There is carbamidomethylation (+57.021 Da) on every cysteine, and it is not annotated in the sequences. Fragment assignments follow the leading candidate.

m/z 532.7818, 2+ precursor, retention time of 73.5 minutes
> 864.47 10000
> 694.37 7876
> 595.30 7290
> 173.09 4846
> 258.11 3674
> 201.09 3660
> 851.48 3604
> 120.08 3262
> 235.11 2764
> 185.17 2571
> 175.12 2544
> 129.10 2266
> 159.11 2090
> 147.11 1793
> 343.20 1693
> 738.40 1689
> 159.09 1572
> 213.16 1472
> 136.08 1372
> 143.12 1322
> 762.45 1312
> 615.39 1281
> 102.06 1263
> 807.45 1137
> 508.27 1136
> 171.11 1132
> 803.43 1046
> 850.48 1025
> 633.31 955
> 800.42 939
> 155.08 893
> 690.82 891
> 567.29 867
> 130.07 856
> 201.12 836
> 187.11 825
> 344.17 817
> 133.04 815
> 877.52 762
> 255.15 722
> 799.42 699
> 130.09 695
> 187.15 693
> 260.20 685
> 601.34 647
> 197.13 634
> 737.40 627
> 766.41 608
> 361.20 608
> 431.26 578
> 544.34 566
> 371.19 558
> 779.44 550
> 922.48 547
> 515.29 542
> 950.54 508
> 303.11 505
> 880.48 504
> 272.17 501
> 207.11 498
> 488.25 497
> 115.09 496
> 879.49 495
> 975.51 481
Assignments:
y1 +R 175.12
y2 +W 361.20
y3 +F 508.27
y4 +S 595.30
y6 +VL 807.45
y7 +G 864.47
b2 +AE 201.09
b3 +G 258.11
y2-NH3 344.17
y8-H2O 975.51
y8-H2O++ 488.25
a2 173.09
int VL-CO 185.17
int LS 201.12
int SF-CO 207.11
int VL 213.16
int SF 235.11
E immonium 102.06
F immonium 120.08
W immonium 159.09
Possible peptides:
- AEGVLSFWR [leaning, 70%]
- AEGLVSFWR [doubtful, 30%]
Observed mass: 1063.549 Da

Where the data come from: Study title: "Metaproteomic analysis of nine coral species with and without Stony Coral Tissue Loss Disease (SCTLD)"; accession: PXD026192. Sample details: organism: Colpophyllia natans; material: coral nubbin (tissue with skeleton). Proteolysis: trypsin. Which instrument? Orbitrap Fusion Lumos.